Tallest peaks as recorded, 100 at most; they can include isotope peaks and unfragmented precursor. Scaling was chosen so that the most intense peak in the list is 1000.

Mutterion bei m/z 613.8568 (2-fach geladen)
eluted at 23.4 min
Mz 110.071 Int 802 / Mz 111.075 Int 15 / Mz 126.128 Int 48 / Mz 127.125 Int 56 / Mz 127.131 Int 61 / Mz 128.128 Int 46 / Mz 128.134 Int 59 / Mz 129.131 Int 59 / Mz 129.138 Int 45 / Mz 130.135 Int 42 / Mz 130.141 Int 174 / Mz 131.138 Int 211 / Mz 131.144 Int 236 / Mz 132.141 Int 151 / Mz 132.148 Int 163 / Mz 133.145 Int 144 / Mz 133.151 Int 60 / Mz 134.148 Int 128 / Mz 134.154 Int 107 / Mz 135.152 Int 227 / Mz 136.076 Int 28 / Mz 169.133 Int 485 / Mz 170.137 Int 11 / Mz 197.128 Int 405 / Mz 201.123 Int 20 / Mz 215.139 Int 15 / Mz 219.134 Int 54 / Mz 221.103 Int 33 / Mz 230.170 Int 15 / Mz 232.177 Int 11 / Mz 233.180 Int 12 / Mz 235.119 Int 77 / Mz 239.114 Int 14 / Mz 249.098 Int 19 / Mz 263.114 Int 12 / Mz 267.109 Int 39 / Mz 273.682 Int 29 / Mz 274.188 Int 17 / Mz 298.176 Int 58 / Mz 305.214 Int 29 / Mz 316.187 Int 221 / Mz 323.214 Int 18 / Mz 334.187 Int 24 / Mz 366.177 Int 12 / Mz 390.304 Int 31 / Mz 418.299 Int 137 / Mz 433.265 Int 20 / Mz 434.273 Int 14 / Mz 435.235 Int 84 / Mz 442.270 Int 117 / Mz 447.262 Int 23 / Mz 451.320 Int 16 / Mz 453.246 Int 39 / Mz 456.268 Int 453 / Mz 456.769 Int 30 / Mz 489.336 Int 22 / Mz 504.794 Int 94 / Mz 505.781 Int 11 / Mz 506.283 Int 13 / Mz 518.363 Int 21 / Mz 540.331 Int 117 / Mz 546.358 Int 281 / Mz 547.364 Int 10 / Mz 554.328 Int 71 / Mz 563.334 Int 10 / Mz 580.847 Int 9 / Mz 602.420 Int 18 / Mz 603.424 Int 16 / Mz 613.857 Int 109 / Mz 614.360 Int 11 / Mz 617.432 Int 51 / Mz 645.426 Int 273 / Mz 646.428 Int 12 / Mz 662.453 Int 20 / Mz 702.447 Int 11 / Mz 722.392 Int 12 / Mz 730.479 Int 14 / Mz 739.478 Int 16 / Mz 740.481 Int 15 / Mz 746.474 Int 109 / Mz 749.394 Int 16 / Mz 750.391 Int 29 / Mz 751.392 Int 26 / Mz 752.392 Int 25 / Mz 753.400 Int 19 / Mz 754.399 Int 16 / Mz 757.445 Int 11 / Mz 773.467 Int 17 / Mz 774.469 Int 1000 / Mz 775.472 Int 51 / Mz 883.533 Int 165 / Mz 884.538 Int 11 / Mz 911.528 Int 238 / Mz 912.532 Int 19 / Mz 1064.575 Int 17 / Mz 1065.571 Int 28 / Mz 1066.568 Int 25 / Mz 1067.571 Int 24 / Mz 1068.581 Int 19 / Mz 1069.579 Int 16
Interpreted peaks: y2 +VT (219.134) | y3 +P (316.187) | y4 +H (453.246) | b1 +[TMTpro]-L (418.299) | b2 +Q (546.358) | b3 +V (645.426) | b4 +E (774.469) | b5 +H (911.528) | b5(2+) (456.268) | b6(2+) +P (504.794) | b7(2+) +V (554.328) | y2-18 (201.123) | y3-18 (298.176) | y4-18 (435.235) | b4-17 (757.445) | b5-18(2+) (447.262) | a1 (390.304) | a2 (518.363) | a3 (617.432) | a4 (746.474) | a5 (883.533) | prec(2+) (613.857) | int. PV-28 (169.133) | int. PV (197.128) | int. HP (235.119) | int. EH-28 (239.114) | int. EH-18 (249.098) | int. EH (267.109) | int. HPV (334.187) | int. VEH (366.177) | imm(H) (110.071) | cleaved tag (305.214) | reporter ion (126.128) | reporter ion (127.125) | reporter ion (127.131) | reporter ion (128.128) | reporter ion (128.134) | reporter ion (129.131) | reporter ion (129.138) | reporter ion (130.135) | reporter ion (130.141) | reporter ion (131.138) | reporter ion (131.144) | reporter ion (132.141) | reporter ion (132.148) | reporter ion (133.145) | reporter ion (133.151) | reporter ion (134.148) | reporter ion (134.154) | reporter ion (135.152) | imm(H) 13C (111.075) | int. PV-28 13C (170.137) | b5(2+) 13C (456.769) | b2 13C (547.364) | prec(2+) 13C (614.360) | b3 13C (646.428) | b4 13C (775.472) | a5 13C (884.538) | b5 13C (912.532)
Putative IDs:
  [TMTpro]-LQVEHPVT (secure)
Formula: C49[13C]7H92N12[15N]2O16 | Precursor error: -0.1 ppm | Intensity explained: 89% | Backbone bonds with an ion: 7 of 7 | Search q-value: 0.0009 | Measured neutral mass: 1225.699 Da | Residues whose order the peaks leave open: none

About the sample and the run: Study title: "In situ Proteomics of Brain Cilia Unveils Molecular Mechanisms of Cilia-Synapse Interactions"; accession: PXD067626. Organism of origin: Mus musculus. Recorded for this sample: extract: streptavidin-enriched biotinylated proteins; fraction: fraction 4. Digested with trypsin. MS/MS fragmentation: HCD.